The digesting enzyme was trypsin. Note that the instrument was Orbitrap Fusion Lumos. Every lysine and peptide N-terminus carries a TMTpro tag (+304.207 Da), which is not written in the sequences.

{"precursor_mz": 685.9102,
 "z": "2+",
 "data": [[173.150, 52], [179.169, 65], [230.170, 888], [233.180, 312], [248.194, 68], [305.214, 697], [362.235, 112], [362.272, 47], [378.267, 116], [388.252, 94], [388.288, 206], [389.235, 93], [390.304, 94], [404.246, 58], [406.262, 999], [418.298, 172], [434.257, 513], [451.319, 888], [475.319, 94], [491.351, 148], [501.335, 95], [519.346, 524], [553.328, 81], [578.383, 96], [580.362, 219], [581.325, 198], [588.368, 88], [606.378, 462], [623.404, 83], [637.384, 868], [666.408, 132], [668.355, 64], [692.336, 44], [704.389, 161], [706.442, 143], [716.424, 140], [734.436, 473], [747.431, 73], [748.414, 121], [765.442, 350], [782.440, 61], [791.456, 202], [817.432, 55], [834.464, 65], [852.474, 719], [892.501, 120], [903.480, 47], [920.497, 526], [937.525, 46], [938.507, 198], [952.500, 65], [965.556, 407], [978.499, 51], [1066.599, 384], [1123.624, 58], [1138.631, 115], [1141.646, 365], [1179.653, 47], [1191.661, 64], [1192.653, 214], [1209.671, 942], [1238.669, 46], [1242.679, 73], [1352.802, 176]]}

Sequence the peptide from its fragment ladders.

The precursor at m/z 685.9102 with charge 2+ has a neutral mass of 1369.806 Da.

y ladder, read from the C-terminal end, beginning with water plus a proton (19.018):
y1 451.319: +432.301 = K(+304.21)
y2 580.362: +129.043 = E
y3 637.384: +57.022 = G
y4 765.442: +128.058 = Q
y5 852.474: +87.032 = S
y6 965.556: +113.082 = L/I
Intact peptide (MH+) less the final y ion: 405.26 = T with the terminal +304.21

b fragments, read from the N-terminus, starting with one proton (1.007):
b1 406.262: +405.255 = T with the terminal +304.21
b2 519.346: +113.084 = L/I
b3 606.378: +87.032 = S
b4 734.436: +128.058 = Q
b5 791.456: +57.020 = G
b6 920.497: +129.041 = E
Gap from the last b ion to MH+ - H2O: 432.31 = K(+304.21)

The assignment is TLSQGEK, and calculation gives its mass as 1369.806 Da. The steps do not tell L from I, so the letters chosen there are not shown by the ladders.

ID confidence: near certain, 99%
Explained peaks: intact tag 305.214 | a1 378.267 | b1 406.262 | y1 451.319 | a2 491.351 | b2-H2O 501.335 | b2 519.346 | a3 578.383 | y2 580.362 | b3-H2O 588.368 | b3 606.378 | y3 637.384 | a4 706.442 | b4-H2O 716.424 | b4 734.436 | y4-H2O 747.431 | y4-NH3 748.414 | y4 765.442 | b5 791.456 | y5-H2O 834.464 | y5 852.474 | a6 892.501 | b6-NH3 903.480 | b6 920.497 | y6 965.556